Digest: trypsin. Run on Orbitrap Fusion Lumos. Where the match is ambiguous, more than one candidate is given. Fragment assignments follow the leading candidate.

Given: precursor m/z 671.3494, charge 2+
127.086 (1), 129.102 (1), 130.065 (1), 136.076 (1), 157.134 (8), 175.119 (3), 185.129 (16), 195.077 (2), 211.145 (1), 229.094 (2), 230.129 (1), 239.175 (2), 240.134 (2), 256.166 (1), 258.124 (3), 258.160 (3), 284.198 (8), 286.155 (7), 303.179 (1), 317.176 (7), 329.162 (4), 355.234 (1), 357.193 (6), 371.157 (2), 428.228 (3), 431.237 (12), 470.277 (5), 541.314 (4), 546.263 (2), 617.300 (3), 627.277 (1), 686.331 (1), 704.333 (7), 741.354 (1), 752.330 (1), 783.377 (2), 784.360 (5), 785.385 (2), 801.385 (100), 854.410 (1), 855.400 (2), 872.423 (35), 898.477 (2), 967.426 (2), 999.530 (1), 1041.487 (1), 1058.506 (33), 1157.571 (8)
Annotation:
175.119  y1
303.179  y2
431.237  y3
546.263  y4
617.300  y5
704.333  y6
801.385  y7
872.423  y8
1058.506  y9
1157.571  y10
185.129  b2
284.198  b3
470.277  b4
541.314  b5
286.155  y2-NH3
783.377  y7-H2O
784.360  y7-NH3
854.410  y8-H2O
855.400  y8-NH3
157.134  a2
230.129  internal-WA-CO
258.124  internal-WA
357.193  internal-VWA
371.157  internal-PSAD
627.277  internal-PSADQQ
Candidate: AIVWAPSADQQR
Match confidence: very high
Chemical formula: C59H92N18O18 | Precursor mass error: +0.4 ppm | Explained intensity: 86% | Backbone bonds with an ion: 10 of 11